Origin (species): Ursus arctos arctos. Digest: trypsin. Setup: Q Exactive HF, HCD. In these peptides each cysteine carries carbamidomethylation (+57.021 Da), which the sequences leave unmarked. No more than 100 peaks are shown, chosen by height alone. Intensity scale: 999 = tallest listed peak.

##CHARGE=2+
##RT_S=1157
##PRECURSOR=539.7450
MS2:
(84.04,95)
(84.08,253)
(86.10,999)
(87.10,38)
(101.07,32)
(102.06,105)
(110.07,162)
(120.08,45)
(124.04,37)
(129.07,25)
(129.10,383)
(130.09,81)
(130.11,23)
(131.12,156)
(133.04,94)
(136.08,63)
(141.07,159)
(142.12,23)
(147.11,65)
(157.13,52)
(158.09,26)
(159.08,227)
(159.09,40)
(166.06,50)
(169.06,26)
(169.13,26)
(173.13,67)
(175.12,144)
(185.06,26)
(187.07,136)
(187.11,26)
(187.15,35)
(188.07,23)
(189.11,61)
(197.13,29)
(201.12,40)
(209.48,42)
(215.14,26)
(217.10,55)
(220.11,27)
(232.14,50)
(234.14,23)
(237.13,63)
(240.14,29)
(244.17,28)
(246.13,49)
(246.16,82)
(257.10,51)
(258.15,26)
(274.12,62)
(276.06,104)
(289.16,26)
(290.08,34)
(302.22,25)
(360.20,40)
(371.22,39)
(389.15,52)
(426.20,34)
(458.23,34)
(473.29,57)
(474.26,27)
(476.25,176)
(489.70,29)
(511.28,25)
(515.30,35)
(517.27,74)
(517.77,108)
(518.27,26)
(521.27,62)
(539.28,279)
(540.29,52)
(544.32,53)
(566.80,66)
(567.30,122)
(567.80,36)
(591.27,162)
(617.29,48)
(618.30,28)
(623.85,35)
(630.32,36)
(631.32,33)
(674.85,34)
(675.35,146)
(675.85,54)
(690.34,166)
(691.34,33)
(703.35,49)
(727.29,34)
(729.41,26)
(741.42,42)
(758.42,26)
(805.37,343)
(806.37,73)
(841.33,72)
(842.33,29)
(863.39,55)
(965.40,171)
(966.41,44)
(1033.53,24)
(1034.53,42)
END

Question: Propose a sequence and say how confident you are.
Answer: ICDVDTEAR
Estimated confidence: 99%

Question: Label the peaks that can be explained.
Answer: {"86.10": "immonium L/I", "805.37": "y7", "476.25": "y4", "965.40": "y8", "690.34": "y6", "591.27": "y5", "175.12": "y1", "102.06": "immonium E", "84.04": "immonium E-H2O", "133.04": "immonium C(cam)", "246.16": "y2", "806.37": "y7 isotope", "274.12": "b2", "389.15": "b3", "246.13": "a2", "966.41": "y8 isotope", "87.10": "immonium L/I isotope", "691.34": "y6 isotope", "158.09": "y1-NH3"}